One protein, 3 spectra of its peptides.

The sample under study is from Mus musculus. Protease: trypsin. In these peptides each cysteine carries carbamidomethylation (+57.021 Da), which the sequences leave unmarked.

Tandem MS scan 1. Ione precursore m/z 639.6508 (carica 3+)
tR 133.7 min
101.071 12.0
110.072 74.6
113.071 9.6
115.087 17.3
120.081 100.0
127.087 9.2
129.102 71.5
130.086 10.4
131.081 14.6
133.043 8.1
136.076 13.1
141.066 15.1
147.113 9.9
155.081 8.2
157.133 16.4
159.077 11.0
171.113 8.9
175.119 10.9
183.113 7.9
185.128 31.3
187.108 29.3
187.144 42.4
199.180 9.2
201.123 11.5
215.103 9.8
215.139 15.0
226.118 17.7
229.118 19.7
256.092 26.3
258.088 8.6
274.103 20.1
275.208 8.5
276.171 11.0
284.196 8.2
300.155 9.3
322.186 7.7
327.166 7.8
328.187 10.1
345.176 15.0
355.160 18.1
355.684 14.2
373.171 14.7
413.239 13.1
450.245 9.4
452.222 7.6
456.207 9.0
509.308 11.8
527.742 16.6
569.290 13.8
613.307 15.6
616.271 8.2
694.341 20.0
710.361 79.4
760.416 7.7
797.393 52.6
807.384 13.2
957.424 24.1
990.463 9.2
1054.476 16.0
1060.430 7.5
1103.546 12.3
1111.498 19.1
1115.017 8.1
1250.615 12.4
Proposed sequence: LAVEVFFGPCSPYQFR
Assignment confidence: high, 99%
Labelled peaks: 101.07 imm(Q); 120.08 imm(F); 133.04 imm(C(cam)); 136.08 imm(Y); 157.13 a2; 175.12 y1; 185.13 b2; 284.20 b3; 300.16 int(AVE); 322.19 y2; 328.19 int(VEV); 355.68 y5^2+; 413.24 b4; 450.25 y3; 527.74 y8^2+; 613.31 y4; 710.36 y5; 797.39 y6; 957.42 y7; 1054.48 y8; 1111.50 y9

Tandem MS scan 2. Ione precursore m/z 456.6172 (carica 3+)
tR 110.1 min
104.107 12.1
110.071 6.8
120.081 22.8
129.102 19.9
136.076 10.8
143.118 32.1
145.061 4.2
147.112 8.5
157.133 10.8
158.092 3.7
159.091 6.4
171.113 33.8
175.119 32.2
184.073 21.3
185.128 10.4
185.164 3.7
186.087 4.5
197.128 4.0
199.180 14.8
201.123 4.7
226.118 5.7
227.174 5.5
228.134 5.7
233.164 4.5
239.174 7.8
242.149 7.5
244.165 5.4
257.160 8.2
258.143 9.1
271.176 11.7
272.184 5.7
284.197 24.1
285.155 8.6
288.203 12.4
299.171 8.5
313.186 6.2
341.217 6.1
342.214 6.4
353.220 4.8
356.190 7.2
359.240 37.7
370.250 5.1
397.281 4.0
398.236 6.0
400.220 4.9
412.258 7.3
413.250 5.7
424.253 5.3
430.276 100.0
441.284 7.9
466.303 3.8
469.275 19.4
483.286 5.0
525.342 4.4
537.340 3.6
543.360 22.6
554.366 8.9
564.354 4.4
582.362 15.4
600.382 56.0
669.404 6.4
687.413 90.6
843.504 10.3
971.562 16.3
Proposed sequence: VAIIGAGVSGLAAIR
Assignment confidence: high, 99%
Labelled peaks: 143.12 a2; 145.06 int(SG); 157.13 int(AI-28); 158.09 y1-17; 171.11 b2; 175.12 y1; 185.13 int(AI); 186.09 int(GAG); 199.18 int(II-28); 227.17 int(II); 228.13 int(AGV); 242.15 int(IGA); 258.14 int(SGL); 271.18 y2-17; 272.18 y5^2+; 284.20 b3; 285.16 int(GAGV); 288.20 y2; 299.17 int(IGAG); 313.19 int(GLAA); 342.21 y3-17; 359.24 y3; 397.28 b4; 413.25 y4-17; 430.28 y4; 525.34 b6; 543.36 y5; 554.37 a7; 564.35 b7-18; 582.36 b7; 600.38 y6; 669.40 y7-18; 687.41 y7; 843.50 y9; 971.56 y11

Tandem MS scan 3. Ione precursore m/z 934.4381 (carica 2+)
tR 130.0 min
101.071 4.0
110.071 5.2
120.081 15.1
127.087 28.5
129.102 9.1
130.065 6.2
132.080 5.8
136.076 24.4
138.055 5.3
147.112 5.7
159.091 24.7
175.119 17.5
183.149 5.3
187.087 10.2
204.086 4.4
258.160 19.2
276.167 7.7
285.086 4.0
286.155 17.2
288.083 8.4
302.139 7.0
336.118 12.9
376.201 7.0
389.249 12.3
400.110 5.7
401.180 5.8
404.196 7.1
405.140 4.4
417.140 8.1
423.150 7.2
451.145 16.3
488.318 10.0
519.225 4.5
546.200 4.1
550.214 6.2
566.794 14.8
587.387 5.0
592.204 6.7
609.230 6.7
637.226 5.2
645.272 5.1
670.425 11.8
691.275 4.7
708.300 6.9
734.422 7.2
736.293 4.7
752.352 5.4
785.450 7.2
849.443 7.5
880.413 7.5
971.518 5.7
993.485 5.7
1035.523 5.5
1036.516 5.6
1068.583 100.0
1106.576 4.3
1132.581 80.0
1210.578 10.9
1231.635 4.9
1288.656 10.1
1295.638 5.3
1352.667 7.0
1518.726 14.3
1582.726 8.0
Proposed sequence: VWDDGYPWDM[Oxidation]VVLTR
Assignment confidence: high, 99%
Labelled peaks: 136.08 imm(Y); 159.09 imm(W); 175.12 y1; 258.16 a2; 276.17 y2; 286.16 b2; 288.08 int(DDG); 336.12 int(DGY); 389.25 y3; 401.18 b3; 417.14 int(WDD); 451.15 int(DDGY); 488.32 y4; 546.20 int(PWDM[Oxidation]); 566.79 y9^2+; 587.39 y5; 645.27 int(PWDM[Oxidation]V); 670.43 y6-64; 708.30 a6; 734.42 y6; 736.29 b6; 785.45 y7-64; 849.44 y7; 1035.52 y8; 1068.58 y9-64; 1132.58 y9; 1295.64 y10; 1352.67 y11; 1518.73 y13-64; 1582.73 y13

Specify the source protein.
Flavin-containing monooxygenase 3 (Fmo3, P97501).

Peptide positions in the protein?
VAIIGAGVSGLAAIR (5-19), VWDDGYPWDMVVLTR (224-238), LAVEVFFGPCSPYQFR (457-472).

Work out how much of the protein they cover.
9%, that is 46 of 534 residues.